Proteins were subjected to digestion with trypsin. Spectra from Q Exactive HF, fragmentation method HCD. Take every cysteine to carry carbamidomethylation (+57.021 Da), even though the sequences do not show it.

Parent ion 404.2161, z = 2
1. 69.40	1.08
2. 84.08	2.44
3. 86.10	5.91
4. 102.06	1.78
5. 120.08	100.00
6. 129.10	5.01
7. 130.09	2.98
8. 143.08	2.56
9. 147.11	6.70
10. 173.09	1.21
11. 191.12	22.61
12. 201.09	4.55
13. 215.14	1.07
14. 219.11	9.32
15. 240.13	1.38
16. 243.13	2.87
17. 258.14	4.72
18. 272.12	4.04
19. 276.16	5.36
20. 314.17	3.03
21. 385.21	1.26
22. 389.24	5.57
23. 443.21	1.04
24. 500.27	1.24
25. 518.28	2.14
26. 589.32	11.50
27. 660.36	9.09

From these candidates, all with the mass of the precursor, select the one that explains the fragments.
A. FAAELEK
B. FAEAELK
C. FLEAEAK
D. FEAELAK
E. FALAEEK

The answer is A.

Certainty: 0.99
Explained peaks:
m/z 120.08: imm F
m/z 191.12: a2
m/z 589.32: y5
m/z 219.11: b2
m/z 660.36: y6
m/z 147.11: y1
m/z 86.10: imm L/I
m/z 389.24: y3
m/z 276.16: y2
m/z 129.10: y1-H2O
m/z 258.14: y2-H2O
m/z 201.09: AE internal
m/z 272.12: AAE internal
m/z 314.17: AEL internal
m/z 130.09: y1-NH3
m/z 243.13: EL internal
m/z 143.08: AA internal
m/z 84.08: imm K-NH3
m/z 518.28: y4
m/z 102.06: imm E
m/z 385.21: AAEL internal
m/z 500.27: y4-H2O
m/z 173.09: AE-CO internal
m/z 215.14: EL-CO internal
m/z 443.21: AELE internal